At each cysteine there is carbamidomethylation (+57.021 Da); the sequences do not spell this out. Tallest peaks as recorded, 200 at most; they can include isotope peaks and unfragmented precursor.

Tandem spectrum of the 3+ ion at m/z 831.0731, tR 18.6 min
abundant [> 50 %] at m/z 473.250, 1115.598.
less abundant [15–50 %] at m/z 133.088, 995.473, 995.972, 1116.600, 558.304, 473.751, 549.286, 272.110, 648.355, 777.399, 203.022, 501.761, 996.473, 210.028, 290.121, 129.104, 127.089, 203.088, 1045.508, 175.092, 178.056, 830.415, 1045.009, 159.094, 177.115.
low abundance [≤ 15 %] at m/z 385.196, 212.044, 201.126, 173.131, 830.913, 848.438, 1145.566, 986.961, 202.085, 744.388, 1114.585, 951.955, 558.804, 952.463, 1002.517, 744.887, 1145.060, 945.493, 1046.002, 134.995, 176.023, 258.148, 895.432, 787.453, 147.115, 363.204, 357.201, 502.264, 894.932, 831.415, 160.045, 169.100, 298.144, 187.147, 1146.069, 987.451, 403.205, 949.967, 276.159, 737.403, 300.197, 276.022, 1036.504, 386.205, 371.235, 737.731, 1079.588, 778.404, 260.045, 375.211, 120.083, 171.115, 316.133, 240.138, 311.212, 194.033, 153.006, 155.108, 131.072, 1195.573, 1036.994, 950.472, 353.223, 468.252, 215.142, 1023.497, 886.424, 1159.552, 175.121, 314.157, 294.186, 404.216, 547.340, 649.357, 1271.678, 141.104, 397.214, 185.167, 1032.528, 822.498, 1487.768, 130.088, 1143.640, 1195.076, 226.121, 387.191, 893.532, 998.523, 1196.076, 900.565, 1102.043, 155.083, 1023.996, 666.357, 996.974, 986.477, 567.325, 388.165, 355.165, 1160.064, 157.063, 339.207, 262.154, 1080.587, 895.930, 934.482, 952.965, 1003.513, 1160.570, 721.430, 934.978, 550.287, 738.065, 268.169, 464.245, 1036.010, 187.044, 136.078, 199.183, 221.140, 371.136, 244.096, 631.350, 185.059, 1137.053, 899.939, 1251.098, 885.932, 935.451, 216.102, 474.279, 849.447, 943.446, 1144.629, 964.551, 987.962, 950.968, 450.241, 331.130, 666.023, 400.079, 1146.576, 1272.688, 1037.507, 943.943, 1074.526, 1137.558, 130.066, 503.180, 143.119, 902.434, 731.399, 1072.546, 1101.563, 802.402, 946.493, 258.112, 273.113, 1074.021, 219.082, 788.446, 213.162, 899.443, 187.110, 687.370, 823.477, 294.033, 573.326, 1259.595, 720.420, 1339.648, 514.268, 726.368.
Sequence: AMSLVSNEGDSEQNEIRNLQEK
Estimated confidence: 90%
PTMs: none
Chemical formula: C100H167N31O41S
Theoretical neutral mass: 2490.1656 Da
Mass error: +12.8 ppm
Share of listed intensity explained: 30%
Cleavages seen: 14 of 21
Protein match: Inositol 1,4,5-trisphosphate-gated calcium channel ITPR2 (Itpr2, Q9Z329)
Location: 2631-2652
Species: Mus musculus
Observed mass: 2490.197 Da
Order taken from the database: A1-M2, E8-D10, S11-E12, N14-I16, N18-L19
Explained peaks: 147.115 y1, 276.159 y2, 404.216 y3, 631.350 y5, 787.453 y6, 1143.640 y9, 1271.678 y10, 1487.768 y12, 744.388 y12²⁺, 894.932 y15²⁺, 951.955 y16²⁺, 995.473 y17²⁺, 1045.009 y18²⁺, 1145.060 y20²⁺, 203.088 b2, 290.121 b3, 403.205 b4, 129.104 y1-H2O, 130.088 y1-NH3, 258.148 y2-H2O, 386.205 y3-H2O, 387.191 y3-NH3, 885.932 y15-H2O²⁺, 886.424 y15-NH3²⁺, 943.446 y16-NH3²⁺, 986.477 y17-H2O²⁺, 986.961 y17-NH3²⁺, 1036.010 y18-H2O²⁺, 1036.504 y18-NH3²⁺, 272.110 b3-H2O, 385.196 b4-H2O, 175.092 a2, 375.211 a4, 300.197 internal SLV, 331.130 internal SNE, 273.113 b3-H2O+i, 744.887 y12²⁺+i, 895.432 y15²⁺+i, 895.930 y15²⁺+2i, 943.943 y16-NH3²⁺+i, 952.463 y16²⁺+i, 952.965 y16²⁺+2i, 995.972 y17²⁺+i, 996.473 y17²⁺+2i, 996.974 y17²⁺+3i, 1045.508 y18²⁺+i, 1046.002 y18²⁺+2i, 1145.566 y20²⁺+i, 1146.069 y20²⁺+2i, 1146.576 y20²⁺+3i, 1272.688 y10+i

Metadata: Species of origin: Mus musculus. The study asks how the NMD endonuclease SMG6 acts in male germ cells and whether it links to the chromatoid body and the piRNA pathway. Testis lysates from adult mice were immunoprecipitated with anti-SMG6, anti-SMG7 or rabbit IgG control, and the bound proteins were identified by mass spectrometry. The sample: material: testis lysate; treatment: immunoprecipitation with anti-SMG7. Proteins were cut into peptides with trypsin. Spectra were recorded on LTQ Orbitrap Elite using HCD fragmentation.